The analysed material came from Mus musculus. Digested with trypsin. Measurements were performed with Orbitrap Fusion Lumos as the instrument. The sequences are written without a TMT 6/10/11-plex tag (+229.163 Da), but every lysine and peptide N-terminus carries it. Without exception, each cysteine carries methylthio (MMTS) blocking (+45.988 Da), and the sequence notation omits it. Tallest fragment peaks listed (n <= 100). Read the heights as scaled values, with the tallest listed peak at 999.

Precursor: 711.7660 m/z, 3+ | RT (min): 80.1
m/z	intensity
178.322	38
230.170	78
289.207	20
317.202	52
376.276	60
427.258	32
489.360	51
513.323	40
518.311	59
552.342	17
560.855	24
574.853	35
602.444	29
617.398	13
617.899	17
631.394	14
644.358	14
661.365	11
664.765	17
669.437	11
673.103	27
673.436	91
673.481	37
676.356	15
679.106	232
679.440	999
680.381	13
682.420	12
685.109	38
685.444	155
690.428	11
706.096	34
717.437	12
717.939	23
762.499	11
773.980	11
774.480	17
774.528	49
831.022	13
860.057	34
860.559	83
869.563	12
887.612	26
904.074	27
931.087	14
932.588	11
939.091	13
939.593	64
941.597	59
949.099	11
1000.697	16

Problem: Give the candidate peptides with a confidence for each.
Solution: SPVPSRLS(ph)LLTAILK
Assignment confidence: 90%
Other possibilities: SPVPS(ph)RLSLLTAILK - 10%

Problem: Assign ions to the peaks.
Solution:
230.170  whole tag
289.207  a1
317.202  b1
376.276  y1
427.258  b6^2
489.360  y2
513.323  b3
518.311  b8-H3PO4^2
574.853  b9-H3PO4^2
602.444  y3
631.394  b10-H3PO4^2
673.481  y4
679.106  prec-H3PO4^3
680.381  b10^2
706.096  prec-NH3^3
717.437  b12-H3PO4^2
773.980  b13-H3PO4^2
774.480  b13-H3PO4^2 isotope
774.528  y5
860.057  y14-H3PO4^2
887.612  y6
1000.697  y7

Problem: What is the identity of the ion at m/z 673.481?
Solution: At m/z 673.481 the ion is y4, which denotes the last 4 residues (AILK), charge 1+.

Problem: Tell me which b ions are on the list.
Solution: b1, b3, b6 and b10.